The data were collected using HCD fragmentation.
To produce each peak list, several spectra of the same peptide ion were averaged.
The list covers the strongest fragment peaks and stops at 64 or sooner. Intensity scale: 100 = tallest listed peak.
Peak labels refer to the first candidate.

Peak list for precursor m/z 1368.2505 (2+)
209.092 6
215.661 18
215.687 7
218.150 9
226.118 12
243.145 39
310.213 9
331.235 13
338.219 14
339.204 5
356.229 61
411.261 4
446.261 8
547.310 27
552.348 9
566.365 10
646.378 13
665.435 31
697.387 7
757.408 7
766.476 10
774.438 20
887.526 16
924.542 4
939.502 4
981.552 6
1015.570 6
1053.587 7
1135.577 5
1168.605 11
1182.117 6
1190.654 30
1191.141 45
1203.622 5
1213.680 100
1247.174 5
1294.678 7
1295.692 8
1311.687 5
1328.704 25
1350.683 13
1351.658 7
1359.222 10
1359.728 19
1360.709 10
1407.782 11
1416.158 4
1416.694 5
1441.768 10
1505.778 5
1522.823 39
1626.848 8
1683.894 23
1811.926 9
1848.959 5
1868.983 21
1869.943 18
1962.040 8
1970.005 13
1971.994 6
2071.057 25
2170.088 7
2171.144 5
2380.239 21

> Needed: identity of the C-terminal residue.
K = lysine.

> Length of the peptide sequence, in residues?
The peptide has 27 residues.

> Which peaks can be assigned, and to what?
218.150: y2+, 226.118: b2-NH3+, 243.145: b2+, 310.213: int. PLV, 331.235: y3+, 338.219: b3-H2O+, 339.204: b3-NH3+, 356.229: b3+, 411.261: int. PLVT, 446.261: y4+, 547.310: y5+, 566.365: b5+, 646.378: y6+, 665.435: b6+, 757.408: y7-NH3+, 766.476: b7+, 774.438: y7+, 887.526: y8+, 924.542: b9+, 981.552: b10+, 1015.570: y9+, 1182.117: y24-NH3++, 1190.654: y24++, 1191.141: y24++ iso1, 1213.680: y11+, 1247.174: y25++, 1294.678: b14+, 1295.692: b14+ iso1, 1311.687: y12-NH3+, 1328.704: y12+, 1359.222: parent-H2O++, 1359.728: parent-NH3++, 1407.782: b15+, 1441.768: y13+, 1505.778: b16-NH3+, 1522.823: b16+, 1626.848: y15+, 1683.894: y16+, 1811.926: y18+, 1848.959: b19+, 1868.983: y19+, 1962.040: b20+, 1970.005: y20+, 2071.057: y21+, 2170.088: y22+, 2171.144: b22-H2O+, 2380.239: y24+

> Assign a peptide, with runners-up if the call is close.
#1 NKIPLVTTGGAGGQIDPTQIQVTDLAK, almost certain, 99%